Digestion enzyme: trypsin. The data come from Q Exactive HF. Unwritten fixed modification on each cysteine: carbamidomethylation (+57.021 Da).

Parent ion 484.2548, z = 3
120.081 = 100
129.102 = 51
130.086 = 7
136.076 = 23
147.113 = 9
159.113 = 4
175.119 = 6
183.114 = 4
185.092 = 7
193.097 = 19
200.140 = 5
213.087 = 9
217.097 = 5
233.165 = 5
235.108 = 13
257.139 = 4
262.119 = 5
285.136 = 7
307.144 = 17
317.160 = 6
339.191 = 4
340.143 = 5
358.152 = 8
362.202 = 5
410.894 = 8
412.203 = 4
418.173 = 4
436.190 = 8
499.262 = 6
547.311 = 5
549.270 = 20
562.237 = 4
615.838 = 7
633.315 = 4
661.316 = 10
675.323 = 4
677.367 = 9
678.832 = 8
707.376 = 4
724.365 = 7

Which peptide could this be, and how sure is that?
GYHFGVLKLECK, probability 99%

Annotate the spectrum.
147.113 y1
307.144 y2
436.190 y3
549.270 y4
677.367 y5
339.191 y5(2+)
547.311 y9(2+)
615.838 y10(2+)
410.894 y10(3+)
358.152 b3
562.237 b5
661.316 b6
129.102 y1-H2O
130.086 y1-NH3
418.173 y3-H2O
340.143 b3-H2O
193.097 a2
633.315 a6
257.139 int. HF-CO
285.136 int. HF
120.081 imm F
136.076 imm Y